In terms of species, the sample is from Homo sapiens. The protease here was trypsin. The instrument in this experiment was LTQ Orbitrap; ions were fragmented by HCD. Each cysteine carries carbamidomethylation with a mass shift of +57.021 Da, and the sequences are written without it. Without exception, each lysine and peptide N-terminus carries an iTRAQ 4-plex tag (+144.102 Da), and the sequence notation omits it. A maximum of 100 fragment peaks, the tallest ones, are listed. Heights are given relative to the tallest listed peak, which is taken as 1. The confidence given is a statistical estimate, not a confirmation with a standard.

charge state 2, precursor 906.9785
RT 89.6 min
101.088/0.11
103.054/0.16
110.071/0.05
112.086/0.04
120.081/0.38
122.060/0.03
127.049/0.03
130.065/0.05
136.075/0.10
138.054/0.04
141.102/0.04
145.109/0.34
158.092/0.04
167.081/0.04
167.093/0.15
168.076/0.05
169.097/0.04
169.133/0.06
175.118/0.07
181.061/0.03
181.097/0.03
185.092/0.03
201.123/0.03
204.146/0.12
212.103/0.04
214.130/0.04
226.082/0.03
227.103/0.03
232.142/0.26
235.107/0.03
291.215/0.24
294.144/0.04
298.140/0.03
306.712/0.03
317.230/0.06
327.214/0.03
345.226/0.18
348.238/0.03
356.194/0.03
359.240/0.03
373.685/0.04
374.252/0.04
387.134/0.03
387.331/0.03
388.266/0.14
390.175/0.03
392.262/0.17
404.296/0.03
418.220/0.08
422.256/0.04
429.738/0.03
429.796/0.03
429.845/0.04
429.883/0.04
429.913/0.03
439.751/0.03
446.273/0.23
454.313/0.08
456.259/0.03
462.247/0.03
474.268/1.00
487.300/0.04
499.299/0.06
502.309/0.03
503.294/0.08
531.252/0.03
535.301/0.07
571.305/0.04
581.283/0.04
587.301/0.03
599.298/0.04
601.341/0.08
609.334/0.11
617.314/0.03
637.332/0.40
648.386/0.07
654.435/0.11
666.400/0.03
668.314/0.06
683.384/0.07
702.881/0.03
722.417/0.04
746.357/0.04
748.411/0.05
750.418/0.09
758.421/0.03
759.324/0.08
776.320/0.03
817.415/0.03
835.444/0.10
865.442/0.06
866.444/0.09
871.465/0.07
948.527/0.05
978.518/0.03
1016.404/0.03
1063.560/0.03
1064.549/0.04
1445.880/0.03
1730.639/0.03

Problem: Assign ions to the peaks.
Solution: 112.09 -> R-NH3 immonium; 120.08 -> F immonium; 136.08 -> Y immonium; 145.11 -> tag ion; 158.09 -> y1-NH3; 175.12 -> y1; 201.12 -> int. LS; 204.15 -> a1; 232.14 -> b1; 235.11 -> int. SF; 317.23 -> a2; 327.21 -> b2-H2O; 345.23 -> b2; 356.19 -> int. NQI; 359.24 -> y3; 390.18 -> int. FNQ; 418.22 -> y7++; 446.27 -> a3; 456.26 -> b3-H2O; 474.27 -> b3; 487.30 -> y4; 601.34 -> y5; 609.33 -> a4; 637.33 -> b4; 722.42 -> a5; 748.41 -> y6; 750.42 -> b5; 835.44 -> y7; 865.44 -> b6; 948.53 -> y8; 978.52 -> b7; 1063.56 -> y9

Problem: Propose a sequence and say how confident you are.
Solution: SLEYLDLSFNQIAR
Posterior probability: 0.99

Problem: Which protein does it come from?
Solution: Lumican (LUM, P51884), residues 185 to 198.